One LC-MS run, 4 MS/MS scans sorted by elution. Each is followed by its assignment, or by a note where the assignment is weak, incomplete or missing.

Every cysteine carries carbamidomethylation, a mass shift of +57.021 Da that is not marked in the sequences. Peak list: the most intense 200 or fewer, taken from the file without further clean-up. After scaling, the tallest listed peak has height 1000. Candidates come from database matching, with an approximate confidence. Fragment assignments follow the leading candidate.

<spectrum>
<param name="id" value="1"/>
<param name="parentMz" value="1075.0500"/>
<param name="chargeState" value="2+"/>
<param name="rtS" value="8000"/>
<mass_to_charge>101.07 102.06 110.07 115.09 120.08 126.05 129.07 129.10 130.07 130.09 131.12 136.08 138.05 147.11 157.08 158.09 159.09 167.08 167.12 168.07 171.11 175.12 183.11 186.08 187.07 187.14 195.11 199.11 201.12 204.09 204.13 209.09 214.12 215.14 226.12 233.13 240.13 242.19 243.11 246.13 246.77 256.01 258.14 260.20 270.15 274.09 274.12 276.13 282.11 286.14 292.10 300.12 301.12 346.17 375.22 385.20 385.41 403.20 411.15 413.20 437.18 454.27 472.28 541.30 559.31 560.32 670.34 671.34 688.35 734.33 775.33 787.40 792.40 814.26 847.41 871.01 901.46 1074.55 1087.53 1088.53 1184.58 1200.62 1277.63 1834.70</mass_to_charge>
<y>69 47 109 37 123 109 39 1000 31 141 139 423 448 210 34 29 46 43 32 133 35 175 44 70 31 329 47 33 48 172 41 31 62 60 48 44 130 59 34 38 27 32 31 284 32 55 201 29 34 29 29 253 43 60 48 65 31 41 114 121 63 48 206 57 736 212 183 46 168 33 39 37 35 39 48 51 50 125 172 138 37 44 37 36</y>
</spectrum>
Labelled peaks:
- y1 +K, 147.11
- y2 +L, 260.20
- y3 +D, 375.22
- y5 +PS, 559.31
- y6 +E, 688.35
- y7 +V, 787.40
- y8 +N, 901.46
- y9 +W, 1087.53
- y10 +I, 1200.62
- b2 +TI, 215.14
- b4 +KE, 472.28
- y1-18, 129.10
- y1-17, 130.09
- y2-18, 242.19
- y5-18, 541.30
- y6-18, 670.34
- b4-18, 454.27
- a2, 187.14
- p(2+), 1074.55
- int PSD-18, 282.11
- int PSD, 300.12
- int VEPS, 413.20
- imm. Q, 101.07
- imm. E, 102.06
- imm. Y, 136.08
- imm. W, 159.09
- int PSD 13C, 301.12
- y5 13C, 560.32
- y6-18 13C, 671.34
- y9 13C, 1088.53
Proposed peptide: TIKEYAQNIWNVEPSDLK at M+1 - 0.75 or TIKEYAQN[+0.9840]IWNVEPSDLK - 0.05 or TIKEYAQ[+0.9840]NIWNVEPSDLK - 0.05
Protein match: Glycogen phosphorylase, liver form (PYGL, P06737)
Taxon: Homo sapiens

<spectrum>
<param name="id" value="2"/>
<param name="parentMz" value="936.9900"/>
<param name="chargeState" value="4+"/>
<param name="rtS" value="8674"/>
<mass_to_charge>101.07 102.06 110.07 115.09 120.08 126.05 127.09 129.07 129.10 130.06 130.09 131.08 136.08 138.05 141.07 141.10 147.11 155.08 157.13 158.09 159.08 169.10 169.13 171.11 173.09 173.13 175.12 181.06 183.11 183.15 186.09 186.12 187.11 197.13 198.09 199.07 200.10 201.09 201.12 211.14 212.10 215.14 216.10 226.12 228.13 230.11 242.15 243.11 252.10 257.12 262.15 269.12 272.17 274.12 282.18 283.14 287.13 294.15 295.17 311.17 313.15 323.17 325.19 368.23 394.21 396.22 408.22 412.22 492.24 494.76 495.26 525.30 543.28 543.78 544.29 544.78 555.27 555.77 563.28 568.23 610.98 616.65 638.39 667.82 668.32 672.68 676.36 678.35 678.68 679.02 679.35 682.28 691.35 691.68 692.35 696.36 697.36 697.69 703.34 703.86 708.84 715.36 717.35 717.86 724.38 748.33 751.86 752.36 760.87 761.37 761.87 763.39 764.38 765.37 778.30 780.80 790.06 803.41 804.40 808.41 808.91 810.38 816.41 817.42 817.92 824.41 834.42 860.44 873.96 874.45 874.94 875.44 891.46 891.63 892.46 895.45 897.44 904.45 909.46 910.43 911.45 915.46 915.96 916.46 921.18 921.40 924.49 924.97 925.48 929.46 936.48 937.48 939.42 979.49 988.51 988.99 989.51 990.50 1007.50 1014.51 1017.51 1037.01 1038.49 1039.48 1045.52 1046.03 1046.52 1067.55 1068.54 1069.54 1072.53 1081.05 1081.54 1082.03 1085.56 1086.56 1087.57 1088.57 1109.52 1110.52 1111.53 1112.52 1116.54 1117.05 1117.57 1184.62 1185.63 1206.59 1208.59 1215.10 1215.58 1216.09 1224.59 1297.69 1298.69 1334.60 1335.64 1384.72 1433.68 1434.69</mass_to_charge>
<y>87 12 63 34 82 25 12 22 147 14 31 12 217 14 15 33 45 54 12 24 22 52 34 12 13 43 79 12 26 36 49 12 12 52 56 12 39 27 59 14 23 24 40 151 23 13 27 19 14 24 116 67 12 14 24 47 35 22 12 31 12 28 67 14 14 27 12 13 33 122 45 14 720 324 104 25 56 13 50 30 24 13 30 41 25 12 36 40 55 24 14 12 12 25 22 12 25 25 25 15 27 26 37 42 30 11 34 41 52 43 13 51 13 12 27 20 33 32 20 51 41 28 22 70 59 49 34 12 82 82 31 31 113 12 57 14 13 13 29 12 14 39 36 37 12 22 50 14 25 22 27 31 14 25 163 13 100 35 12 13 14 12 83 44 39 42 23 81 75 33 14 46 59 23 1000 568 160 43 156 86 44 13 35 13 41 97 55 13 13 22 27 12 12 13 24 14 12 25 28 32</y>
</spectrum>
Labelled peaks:
- y1 +R, 175.12
- y2 +S, 262.15
- y4 +TE, 492.24
- y5 +A, 563.28
- y6 +L, 676.36
- y7 +S, 763.39
- y8 +A, 834.42
- y9 +G, 891.46
- y10 +P, 988.51
- y10(2+), 494.76
- y11 +P, 1085.56
- y11(2+), 543.28
- y12 +V, 1184.62
- y13 +L, 1297.69
- y14 +S, 1384.72
- b2 +AE, 201.09
- b5 +TEH, 568.23
- b6 +N, 682.28
- b7 +K, 810.38
- b8 +E, 939.42
- b9 +V, 1038.49
- b10 +A, 1109.52
- b10(2+), 555.27
- b11 +P, 1206.59
- b12(2+) +Q, 667.82
- b13 +V, 1433.68
- b13(2+), 717.35
- b14(2+) +S, 760.87
- b15(2+) +L, 817.42
- b16(2+) +L, 873.96
- b17(2+) +T, 924.49
- b17(3+), 616.65
- b19(3+) +QG, 678.35
- b20(2+) +G, 1045.52
- b20(3+), 697.36
- b21(2+) +A, 1081.05
- b24(3+) +AQS, 816.41
- y1-17, 158.09
- y11-18, 1067.55
- y11-17, 1068.54
- y21-18(2+), 990.50
- b8-18, 921.40
- b13-17(2+), 708.84
- b14-18(2+), 751.86
- b14-17(2+), 752.36
- b15-18(2+), 808.41
- b17-18(2+), 915.46
- b18-18(2+), 979.49
- b20-17(2+), 1037.01
- b21-17(2+), 1072.53
- b24-18(2+), 1215.10
- b24-17(2+), 1215.58
- a2, 173.09
- int PG-28, 127.09
- int GA, 129.07
- int AS-28, 131.08
- int AS-18, 141.07
- int AP-28, 141.10
- int PG, 155.08
- int AS, 159.08
- int AP, 169.10
- int VP-28, 169.13
- int VA, 171.11
- int SL-28, 173.13
- int SL-18, 183.11
- int QG, 186.09
- int VS, 187.11
- int VP, 197.13
- int QS-18, 198.09
- int AQ, 200.10
- int SL, 201.12
- int TQ-18, 212.10
- int LT, 215.14
- int QS, 216.10
- int PQ, 226.12
- int QV, 228.13
- int TQ, 230.11
- int QGG, 243.11
- int GGAA, 257.12
- int TQG-18, 269.12
- int TQG, 287.13
- int PGAS, 313.15
- int PPGA, 323.17
- int PQV, 325.19
- int VAPQ, 396.22
- int PQVS, 412.22
- int PQVSL, 525.30
- int PQVSLL, 638.39
- imm. Q, 101.07
- imm. E, 102.06
- imm. H, 110.07
- y10(2+) 13C, 495.26
- y11(2+) 13C, 543.78
- y11(2+) 13C2, 544.29
- y11(2+) 13C3, 544.78
- b10(2+) 13C, 555.77
- b12(2+) 13C, 668.32
- b19(3+) 13C, 678.68
- b19(3+) 13C2, 679.02
- b19(3+) 13C3, 679.35
- b20(3+) 13C, 697.69
- b14(2+) 13C, 761.37
- b14(2+) 13C2, 761.87
- b15-18(2+) 13C, 808.91
- b15(2+) 13C, 817.92
- y9 13C, 892.46
- b17-18(2+) 13C, 915.96
- b17-18(2+) 13C2, 916.46
- y10 13C, 989.51
- b20(2+) 13C, 1046.03
- b20(2+) 13C2, 1046.52
- y11-17 13C, 1069.54
- y11 13C, 1086.56
- y11 13C2, 1087.57
- y11 13C3, 1088.57
- b10 13C, 1110.52
- b10 13C2, 1111.53
- b10 13C3, 1112.52
- y12 13C, 1185.63
- b24-17(2+) 13C, 1216.09
- y13 13C, 1298.69
- b13 13C, 1434.69
Proposed peptide: AETEHNKEVAPQVSLLTQGGAAQSLVPPGASLATESR at M+1 - 0.90
Share of listed intensity explained: 78%
Cleavages seen: 30 of 36
Protein match: A-kinase anchor protein 13 (AKAP13, Q12802)
Taxon: Homo sapiens

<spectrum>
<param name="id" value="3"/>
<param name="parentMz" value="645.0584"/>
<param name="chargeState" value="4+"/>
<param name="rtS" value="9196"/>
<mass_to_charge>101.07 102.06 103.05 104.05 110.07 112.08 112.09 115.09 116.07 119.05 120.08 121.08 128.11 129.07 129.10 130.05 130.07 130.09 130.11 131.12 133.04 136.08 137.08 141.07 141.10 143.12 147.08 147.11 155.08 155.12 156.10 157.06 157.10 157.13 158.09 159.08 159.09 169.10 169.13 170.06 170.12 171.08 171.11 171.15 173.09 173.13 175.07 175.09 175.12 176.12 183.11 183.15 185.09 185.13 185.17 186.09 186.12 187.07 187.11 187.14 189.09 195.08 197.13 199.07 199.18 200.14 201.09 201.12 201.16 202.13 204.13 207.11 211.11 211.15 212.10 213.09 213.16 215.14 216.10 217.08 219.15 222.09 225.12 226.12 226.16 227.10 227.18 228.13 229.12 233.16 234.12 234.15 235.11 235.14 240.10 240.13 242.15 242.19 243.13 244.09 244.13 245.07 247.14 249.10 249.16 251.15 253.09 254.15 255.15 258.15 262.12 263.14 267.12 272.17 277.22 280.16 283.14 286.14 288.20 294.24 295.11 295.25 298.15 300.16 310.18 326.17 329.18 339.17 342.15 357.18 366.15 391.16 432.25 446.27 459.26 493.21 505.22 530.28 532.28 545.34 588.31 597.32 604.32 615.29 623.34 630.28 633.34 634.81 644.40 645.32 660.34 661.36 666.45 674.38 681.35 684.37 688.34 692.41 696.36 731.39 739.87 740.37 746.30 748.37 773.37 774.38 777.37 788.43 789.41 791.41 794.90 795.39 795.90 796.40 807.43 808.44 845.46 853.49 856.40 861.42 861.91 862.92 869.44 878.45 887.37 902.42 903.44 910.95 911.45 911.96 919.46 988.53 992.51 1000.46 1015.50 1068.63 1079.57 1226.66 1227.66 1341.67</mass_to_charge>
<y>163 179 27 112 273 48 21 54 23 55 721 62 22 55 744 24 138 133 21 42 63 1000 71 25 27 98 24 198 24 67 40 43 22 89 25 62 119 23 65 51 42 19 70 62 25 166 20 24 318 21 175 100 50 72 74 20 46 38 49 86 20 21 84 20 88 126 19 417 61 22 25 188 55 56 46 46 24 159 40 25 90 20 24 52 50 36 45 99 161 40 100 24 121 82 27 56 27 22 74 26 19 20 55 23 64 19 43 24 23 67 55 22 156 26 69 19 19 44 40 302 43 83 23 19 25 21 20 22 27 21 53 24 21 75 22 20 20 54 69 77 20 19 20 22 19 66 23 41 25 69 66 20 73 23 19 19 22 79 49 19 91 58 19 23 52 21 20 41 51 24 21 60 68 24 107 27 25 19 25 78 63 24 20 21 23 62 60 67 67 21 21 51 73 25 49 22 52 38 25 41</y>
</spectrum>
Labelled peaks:
- y1 +R, 175.12
- y2 +L, 288.20
- y4 +SA, 446.27
- y5 +V, 545.34
- y6 +F, 692.41
- y7 +D, 807.43
- y10 +SGK, 1079.57
- y11 +F, 1226.66
- y12 +D, 1341.67
- y13(2+) +H, 739.87
- y15(2+) +DQ, 861.42
- y16(2+) +V, 910.95
- b2 +EV, 229.12
- b7, 856.40
- y1-17, 158.09
- y8-18(2+), 459.26
- y14-18(2+), 794.90
- y14-17(2+), 795.39
- y16-17(2+), 902.42
- b2-18, 211.11
- b3-18, 342.15
- b4-18, 505.22
- a1, 102.06
- a2, 201.12
- int VSA-18, 240.13
- int VSA, 258.15
- int MYA, 366.15
- imm. Q, 101.07
- imm. M, 104.05
- imm. H, 110.07
- imm. R-17, 112.09
- imm. F, 120.08
- imm. Y, 136.08
- imm. F 13C, 121.08
- imm. Y 13C, 137.08
- y1 13C, 176.12
- a2 13C, 202.13
- y13(2+) 13C, 740.37
- y14-17(2+) 13C, 795.90
- y14-17(2+) 13C2, 796.40
- y7 13C, 808.44
- y16(2+) 13C, 911.45
- y16(2+) 13C2, 911.96
- y11 13C, 1227.66
Proposed peptide: EVMYAYVDQHDFSGKDFVSALR - 0.99
Share of listed intensity explained: 38%
Cleavages seen: 13 of 21
Protein match: Brefeldin A-inhibited guanine nucleotide-exchange protein 1 (ARFGEF1, Q9Y6D6)
Taxon: Homo sapiens

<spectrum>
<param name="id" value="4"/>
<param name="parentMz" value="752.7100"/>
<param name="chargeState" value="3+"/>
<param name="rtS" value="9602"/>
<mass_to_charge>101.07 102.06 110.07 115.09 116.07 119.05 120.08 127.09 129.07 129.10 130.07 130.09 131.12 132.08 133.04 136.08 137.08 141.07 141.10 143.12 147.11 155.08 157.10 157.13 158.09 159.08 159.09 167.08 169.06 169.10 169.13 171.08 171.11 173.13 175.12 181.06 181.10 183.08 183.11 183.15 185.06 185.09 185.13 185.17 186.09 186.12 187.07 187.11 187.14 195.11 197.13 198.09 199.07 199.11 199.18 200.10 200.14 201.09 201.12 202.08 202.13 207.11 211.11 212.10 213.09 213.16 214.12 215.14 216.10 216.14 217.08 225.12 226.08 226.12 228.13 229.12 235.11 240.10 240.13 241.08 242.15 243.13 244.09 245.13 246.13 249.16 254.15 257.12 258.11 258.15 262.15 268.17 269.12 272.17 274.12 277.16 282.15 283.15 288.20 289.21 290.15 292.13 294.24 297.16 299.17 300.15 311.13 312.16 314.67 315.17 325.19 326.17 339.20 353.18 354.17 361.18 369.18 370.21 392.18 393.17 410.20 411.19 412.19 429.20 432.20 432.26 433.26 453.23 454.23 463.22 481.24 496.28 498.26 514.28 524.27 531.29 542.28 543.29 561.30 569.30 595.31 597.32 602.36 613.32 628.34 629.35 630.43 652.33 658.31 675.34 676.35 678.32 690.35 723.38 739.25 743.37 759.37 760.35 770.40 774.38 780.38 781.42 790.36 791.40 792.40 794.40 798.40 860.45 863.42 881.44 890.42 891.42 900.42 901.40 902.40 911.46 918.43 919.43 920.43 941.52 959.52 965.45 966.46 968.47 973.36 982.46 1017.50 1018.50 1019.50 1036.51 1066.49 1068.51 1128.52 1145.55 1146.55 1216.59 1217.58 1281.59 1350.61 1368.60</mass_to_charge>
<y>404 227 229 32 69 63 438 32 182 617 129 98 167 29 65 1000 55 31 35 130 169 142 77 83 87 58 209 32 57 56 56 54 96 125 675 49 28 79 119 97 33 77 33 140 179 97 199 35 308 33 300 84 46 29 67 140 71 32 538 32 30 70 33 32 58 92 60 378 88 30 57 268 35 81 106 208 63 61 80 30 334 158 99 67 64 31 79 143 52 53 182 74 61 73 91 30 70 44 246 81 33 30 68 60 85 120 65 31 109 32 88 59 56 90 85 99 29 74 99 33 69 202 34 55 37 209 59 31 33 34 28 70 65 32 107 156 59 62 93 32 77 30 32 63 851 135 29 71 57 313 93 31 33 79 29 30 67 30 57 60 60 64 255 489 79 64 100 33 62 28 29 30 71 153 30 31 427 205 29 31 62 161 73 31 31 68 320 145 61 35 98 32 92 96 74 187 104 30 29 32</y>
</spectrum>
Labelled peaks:
- y1 +R, 175.12
- y2 +S, 262.15
- y4 +GL, 432.26
- y5 +E, 561.30
- y6 +N, 675.34
- y7 +D, 790.36
- y8 +Q, 918.43
- y9 +V, 1017.50
- y10 +Q, 1145.55
- y11 +A, 1216.59
- b2 +EL, 243.13
- b4 +EG, 429.20
- b5 +L, 542.28
- b6 +A, 613.32
- b8 +GQ, 798.40
- y1-17, 158.09
- y2-17, 245.13
- y5-18, 543.29
- y6-17, 658.31
- y8-18, 900.42
- y8-17, 901.40
- y10-17, 1128.52
- b2-18, 225.12
- b3-18, 354.17
- b4-18, 411.19
- b5-18, 524.27
- b6-18, 595.31
- b7-18, 652.33
- b8-18, 780.38
- a1, 102.06
- a2, 215.14
- a5, 514.28
- a8, 770.40
- int GLS-18, 240.13
- int GLA, 242.15
- int AGQ, 257.12
- int GLS, 258.15
- int LEG-18, 282.15
- int GQL, 299.17
- int LEG, 300.15
- int LAGQ, 370.21
- imm. Q, 101.07
- a2 13C, 216.14
- b4-18 13C, 412.19
- y4 13C, 433.26
- y6 13C, 676.35
- y8-17 13C, 902.40
- y8 13C, 919.43
- y8 13C2, 920.43
- y9 13C, 1018.50
- y9 13C2, 1019.50
- y10 13C, 1146.55
Proposed peptide: ELEGLAGQLQ[+0.9840]AQVQDNEGLSR - 0.80 or ELEGLAGQLQAQVQDNEGLSR at M+1 - 0.15 or ELEGLAGQ[+0.9840]LQAQVQDNEGLSR - 0.05
Protein match: Golgin subfamily A member 2 (GOLGA2, Q08379)
Taxon: Homo sapiens

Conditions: Sampled organism(s): Homo sapiens. Recorded for this sample: material: peripheral blood mononuclear cells; treatment: inflammatory stimulation plus dexamethasone; extract: cytoplasmic proteins. Digestion protease: trypsin. Ion dissociation was performed by HCD.